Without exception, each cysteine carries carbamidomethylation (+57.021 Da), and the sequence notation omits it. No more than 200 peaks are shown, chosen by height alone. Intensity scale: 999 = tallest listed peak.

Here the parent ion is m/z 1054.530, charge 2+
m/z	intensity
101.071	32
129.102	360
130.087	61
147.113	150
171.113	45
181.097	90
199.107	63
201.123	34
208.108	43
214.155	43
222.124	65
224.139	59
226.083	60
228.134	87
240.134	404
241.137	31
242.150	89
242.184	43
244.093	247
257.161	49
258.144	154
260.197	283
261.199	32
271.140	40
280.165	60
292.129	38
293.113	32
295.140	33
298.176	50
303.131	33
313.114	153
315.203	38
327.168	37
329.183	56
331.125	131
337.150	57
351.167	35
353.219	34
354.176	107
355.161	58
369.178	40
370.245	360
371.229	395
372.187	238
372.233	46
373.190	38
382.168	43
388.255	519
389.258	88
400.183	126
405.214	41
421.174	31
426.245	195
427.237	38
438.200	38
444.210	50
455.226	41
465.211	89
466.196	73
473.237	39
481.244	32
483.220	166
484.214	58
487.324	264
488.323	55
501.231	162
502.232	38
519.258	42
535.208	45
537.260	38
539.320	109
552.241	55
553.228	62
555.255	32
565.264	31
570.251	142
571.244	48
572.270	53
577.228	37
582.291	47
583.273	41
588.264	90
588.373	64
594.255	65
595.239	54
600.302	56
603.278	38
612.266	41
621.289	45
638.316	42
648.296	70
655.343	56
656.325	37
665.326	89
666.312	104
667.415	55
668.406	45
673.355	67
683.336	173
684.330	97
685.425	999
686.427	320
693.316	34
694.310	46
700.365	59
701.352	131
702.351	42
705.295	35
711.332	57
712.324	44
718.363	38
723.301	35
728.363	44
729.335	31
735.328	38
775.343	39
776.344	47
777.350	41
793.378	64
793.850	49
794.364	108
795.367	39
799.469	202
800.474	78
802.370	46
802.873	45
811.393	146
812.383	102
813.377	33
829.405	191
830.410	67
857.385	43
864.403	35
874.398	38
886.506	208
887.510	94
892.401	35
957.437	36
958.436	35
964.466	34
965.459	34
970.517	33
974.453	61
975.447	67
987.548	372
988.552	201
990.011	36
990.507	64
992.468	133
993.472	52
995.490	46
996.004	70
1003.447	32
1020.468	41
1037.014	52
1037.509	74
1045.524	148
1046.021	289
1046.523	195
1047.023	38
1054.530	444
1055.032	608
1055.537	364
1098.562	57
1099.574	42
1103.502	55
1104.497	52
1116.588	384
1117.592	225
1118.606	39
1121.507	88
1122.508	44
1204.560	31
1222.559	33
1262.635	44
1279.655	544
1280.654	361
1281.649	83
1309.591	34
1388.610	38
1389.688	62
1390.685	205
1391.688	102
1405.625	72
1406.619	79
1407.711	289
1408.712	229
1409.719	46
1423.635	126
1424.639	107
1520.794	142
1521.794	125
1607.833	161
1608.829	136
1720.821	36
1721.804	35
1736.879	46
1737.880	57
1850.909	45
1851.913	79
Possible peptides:
1) EKNESLQYETSNPTVQLK [near certain]
Modifications: none; Calculated mass: 2107.0433 Da; Cleavages seen: 17 of 17; Measured neutral mass: 2107.045 Da; Stretches of unproven order: none
Explained peaks: 685.425 is y6, 1055.032 is precursor²⁺ iso1, 1279.655 is y11, 388.255 is y3, 1054.530 is precursor²⁺, 240.134 is b2-H2O, 371.229 is y3-NH3, 1116.588 is y10, 987.548 is y9, 1055.537 is precursor²⁺ iso2, 1280.654 is y11 iso1, 129.102 is y1-H2O, 370.245 is y3-H2O, 686.427 is y6 iso1, 1407.711 is y12, 1046.021 is precursor-NH3²⁺, 260.197 is y2, 487.324 is y4, 244.093 is internal NE, 372.187 is b3, 1408.712 is y12 iso1, 1117.592 is y10 iso1, 886.506 is y8, 1390.685 is y12-NH3, 799.469 is y7, 988.552 is y9 iso1, 1046.523 is precursor-NH3²⁺ iso1, 829.405 is b7, 683.336 is b6-H2O, 483.220 is b4-H2O, 501.231 is b4, 1607.833 is y14, 258.144 is b2, 313.114 is internal NES-H2O, 147.113 is y1, 1045.524 is precursor-H2O²⁺, 811.393 is b7-H2O, 570.251 is b5-H2O, 1520.794 is y13, 1608.829 is y14 iso1, 992.468 is b8, 331.125 is internal NES, 701.352 is b6, 1423.635 is b12, 400.183 is internal TSNP, 1521.794 is y13 iso1, 539.320 is internal PTVQL, 354.176 is b3-H2O, 1424.639 is b12 iso1, 812.383 is b7-NH3, 1391.688 is y12-NH3 iso1, 887.510 is y8 iso1, 181.097 is internal PT-H2O, 588.264 is b5, 242.150 is internal LQ, 1121.507 is b9, 389.258 is y3 iso1, 228.134 is internal VQ, 1281.649 is y11 iso2, 1406.619 is b12-NH3, 1851.913 is y16 iso1, 800.474 is y7 iso1, 1405.625 is b12-H2O, 830.410 is b7 iso1, 673.355 is a6, 975.447 is b8-NH3, 990.507 is y17²⁺ iso1, 588.373 is y5, 199.107 is internal PT, 1389.688 is y12-H2O, 974.453 is b8-H2O, 130.087 is y1-NH3, 226.083 is internal NE-H2O, 280.165 is internal PTV-H2O, 355.161 is b3-NH3, 1737.880 is y15 iso1, 329.183 is internal SLQ, 667.415 is y6-H2O, 1103.502 is b9-H2O, 488.323 is y4 iso1, 993.472 is b8 iso1, 1104.497 is b9-H2O iso1, 298.176 is internal PTV, 444.210 is internal NESL, 372.233 is y3-NH3 iso1, 1736.879 is y15, 802.370 is b14-H2O²⁺, 1409.719 is y12 iso2, 802.873 is b14-H2O²⁺ iso1, 1850.909 is y16, 171.113 is internal PT-CO, 668.406 is y6-NH3, 1262.635 is y11-NH3, 1122.508 is b9 iso1, 712.324 is b12²⁺, 214.155 is internal LQ-CO, 242.184 is y2-H2O, 702.351 is b6 iso1, 405.214 is internal LQY, 473.237 is a4, 373.190 is b3 iso1, 502.232 is b4 iso1, 1047.023 is precursor-NH3²⁺ iso2, 603.278 is b10-NH3²⁺, 292.129 is internal QY, 990.011 is y17²⁺, 1720.821 is b15, 201.123 is internal SL, 1309.591 is b11, 1222.559 is b10, 303.131 is internal TSN, 970.517 is y9-NH3, 293.113 is internal YE, 261.199 is y2 iso1, 101.071 is imm Q, 241.137 is b2-H2O iso1, 1204.560 is b10-H2O, 421.174 is internal QYE

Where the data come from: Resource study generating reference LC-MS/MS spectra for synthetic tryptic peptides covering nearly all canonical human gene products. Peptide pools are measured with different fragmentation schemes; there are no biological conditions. Sample conditions: run type: standard. Peptides were fragmented with HCD. These are synthetic peptides, not a digest.